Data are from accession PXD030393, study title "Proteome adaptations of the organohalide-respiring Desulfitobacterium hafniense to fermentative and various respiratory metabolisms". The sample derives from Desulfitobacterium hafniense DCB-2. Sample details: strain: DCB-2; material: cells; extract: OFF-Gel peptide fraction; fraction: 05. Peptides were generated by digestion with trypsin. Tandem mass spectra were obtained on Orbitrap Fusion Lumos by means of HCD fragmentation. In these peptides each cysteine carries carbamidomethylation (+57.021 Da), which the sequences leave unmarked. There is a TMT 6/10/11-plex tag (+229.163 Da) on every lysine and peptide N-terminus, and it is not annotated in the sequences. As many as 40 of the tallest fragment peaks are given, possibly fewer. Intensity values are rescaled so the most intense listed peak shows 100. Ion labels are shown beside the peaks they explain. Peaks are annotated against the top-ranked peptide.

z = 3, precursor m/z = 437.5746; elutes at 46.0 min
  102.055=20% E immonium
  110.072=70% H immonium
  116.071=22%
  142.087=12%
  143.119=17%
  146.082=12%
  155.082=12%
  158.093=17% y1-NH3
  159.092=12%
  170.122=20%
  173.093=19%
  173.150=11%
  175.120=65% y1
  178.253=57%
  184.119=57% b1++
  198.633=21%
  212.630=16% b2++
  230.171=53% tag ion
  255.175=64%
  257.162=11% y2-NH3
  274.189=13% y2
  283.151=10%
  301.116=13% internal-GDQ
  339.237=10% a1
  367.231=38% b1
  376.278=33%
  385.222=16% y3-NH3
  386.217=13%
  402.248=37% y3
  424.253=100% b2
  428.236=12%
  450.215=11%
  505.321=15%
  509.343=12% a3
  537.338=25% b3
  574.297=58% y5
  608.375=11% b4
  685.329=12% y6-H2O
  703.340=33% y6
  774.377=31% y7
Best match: HGIAEGDQVR
ID confidence: 99%
PTMs: only the fixed ones
Elemental formula: C52[13C]4H92N17[15N]O18
Error: +6.0 ppm
Bonds covered: 8 of 9
Measured neutral mass: 1309.702 Da
Order taken from the database: G6-D7